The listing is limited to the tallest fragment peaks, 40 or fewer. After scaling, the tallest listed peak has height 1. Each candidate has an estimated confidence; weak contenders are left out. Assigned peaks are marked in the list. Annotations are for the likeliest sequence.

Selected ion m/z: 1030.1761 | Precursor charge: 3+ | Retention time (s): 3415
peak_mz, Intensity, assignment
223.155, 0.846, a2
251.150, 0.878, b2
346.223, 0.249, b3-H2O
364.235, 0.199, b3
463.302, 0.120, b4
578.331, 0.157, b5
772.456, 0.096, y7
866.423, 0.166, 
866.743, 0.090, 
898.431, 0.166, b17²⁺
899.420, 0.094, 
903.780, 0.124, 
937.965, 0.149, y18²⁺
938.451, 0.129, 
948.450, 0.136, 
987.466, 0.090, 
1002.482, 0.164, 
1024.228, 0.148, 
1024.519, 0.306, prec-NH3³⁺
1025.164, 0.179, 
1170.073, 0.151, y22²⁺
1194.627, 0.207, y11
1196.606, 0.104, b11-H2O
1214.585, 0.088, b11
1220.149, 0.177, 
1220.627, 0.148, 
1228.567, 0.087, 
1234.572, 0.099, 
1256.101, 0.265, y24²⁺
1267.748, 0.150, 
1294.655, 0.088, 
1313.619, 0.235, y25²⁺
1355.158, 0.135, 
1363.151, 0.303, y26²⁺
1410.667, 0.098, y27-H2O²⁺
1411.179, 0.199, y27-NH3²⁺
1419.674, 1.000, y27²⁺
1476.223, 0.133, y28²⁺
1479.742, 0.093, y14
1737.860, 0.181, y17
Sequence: HILVDGDTLSYHGNSGEVGCYVASRPLTK
Confidence: probable
Modifications: none
Formula: C134H210N38O44S
Calculated monoisotopic mass: 3087.5084 Da
Bonds covered: 12 of 28
Protein match: SPRY domain containing 3 (Spryd3, E9Q9B3)
Protein's organism: Mus musculus
Order not shown by the fragments: G6-D7, T8-Y11, G13-S15, G16-E17, G19-V22, A23-K29

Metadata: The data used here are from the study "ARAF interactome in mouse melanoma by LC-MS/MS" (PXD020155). organism=Mus musculus. Experimental condition: strain: NRAS-mutated mouse melanoma cells; material: cultured melanoma cells; medium: HAM F-12 with 10% fetal bovine serum; extract: anti-ARAF immunoprecipitation, on-bead tryptic digest. Proteins were cut into peptides with trypsin. Run on Q Exactive HF-X, fragmented with HCD.